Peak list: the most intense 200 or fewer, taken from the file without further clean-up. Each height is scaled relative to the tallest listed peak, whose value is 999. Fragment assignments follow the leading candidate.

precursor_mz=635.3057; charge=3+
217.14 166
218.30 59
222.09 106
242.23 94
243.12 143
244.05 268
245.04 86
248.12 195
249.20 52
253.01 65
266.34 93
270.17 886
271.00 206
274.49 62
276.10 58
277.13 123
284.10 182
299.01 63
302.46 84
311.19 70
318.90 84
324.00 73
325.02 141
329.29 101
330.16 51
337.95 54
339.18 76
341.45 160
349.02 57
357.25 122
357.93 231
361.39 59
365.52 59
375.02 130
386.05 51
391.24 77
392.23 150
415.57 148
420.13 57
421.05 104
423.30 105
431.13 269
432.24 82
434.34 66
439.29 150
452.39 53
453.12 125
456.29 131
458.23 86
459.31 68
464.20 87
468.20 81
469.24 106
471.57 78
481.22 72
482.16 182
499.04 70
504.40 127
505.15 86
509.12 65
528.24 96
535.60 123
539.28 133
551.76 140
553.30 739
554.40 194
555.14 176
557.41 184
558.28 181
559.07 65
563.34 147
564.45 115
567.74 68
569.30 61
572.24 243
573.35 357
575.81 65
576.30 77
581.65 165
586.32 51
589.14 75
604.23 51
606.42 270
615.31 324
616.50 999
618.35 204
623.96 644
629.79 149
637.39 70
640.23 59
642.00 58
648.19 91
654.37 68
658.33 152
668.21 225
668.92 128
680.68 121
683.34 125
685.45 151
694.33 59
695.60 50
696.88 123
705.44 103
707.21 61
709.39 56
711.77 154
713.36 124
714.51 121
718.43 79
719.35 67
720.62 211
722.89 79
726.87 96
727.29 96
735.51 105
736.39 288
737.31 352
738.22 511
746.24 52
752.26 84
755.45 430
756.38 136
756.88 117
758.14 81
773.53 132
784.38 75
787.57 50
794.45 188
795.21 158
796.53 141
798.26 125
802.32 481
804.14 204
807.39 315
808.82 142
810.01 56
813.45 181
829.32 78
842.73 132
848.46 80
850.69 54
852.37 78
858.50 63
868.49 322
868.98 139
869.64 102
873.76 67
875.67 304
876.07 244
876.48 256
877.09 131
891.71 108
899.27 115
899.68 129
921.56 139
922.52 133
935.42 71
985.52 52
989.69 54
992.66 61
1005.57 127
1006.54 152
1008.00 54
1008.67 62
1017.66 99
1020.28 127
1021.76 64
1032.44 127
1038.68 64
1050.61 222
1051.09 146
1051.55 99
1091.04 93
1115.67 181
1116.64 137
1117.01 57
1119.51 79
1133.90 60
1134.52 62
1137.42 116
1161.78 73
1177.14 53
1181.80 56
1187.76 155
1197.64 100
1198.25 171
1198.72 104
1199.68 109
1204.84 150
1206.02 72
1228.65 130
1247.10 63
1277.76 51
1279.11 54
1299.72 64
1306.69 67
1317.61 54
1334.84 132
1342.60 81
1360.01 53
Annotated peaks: [(270.17, "y2"), (456.29, "y3"), (553.30, "y4"), (668.21, "y5"), (755.45, "y6"), (868.49, "y7"), (1005.57, "y8"), (623.96, "y10 2+"), (680.68, "y11 2+"), (737.31, "y12 2+"), (802.32, "y13 2+"), (875.67, "y14 2+"), (616.50, "y15 3+"), (431.13, "b4"), (658.33, "b6"), (432.24, "b4 M+1"), (554.40, "y4 M+1"), (756.38, "y6 M+1")]
Proposed peptides: {"GPFENLLQHLSDPWHN": 0.99}
Chemical formula: C87H122N24O25 | Precursor mass error: -3.2 ppm | Backbone bonds with an ion: 13 of 15 | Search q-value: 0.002 | Measured neutral mass: 1902.895 Da | Specificity: one end was not made by the enzyme | Order not shown by the fragments: L7-Q8, H15-N16

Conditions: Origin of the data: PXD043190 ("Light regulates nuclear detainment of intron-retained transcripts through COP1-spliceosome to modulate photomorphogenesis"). The analysed material came from Arabidopsis thaliana. Conditions of this sample: genotype: DCS4 overexpression (Flag tag); treatment: immunoprecipitation bait DCS4 (Flag tag). Proteolysis: trypsin. The mass spectrometer used was Orbitrap Fusion, with HCD as the fragmentation method. Fragment masses are of low resolution, good to about 0.5 m/z.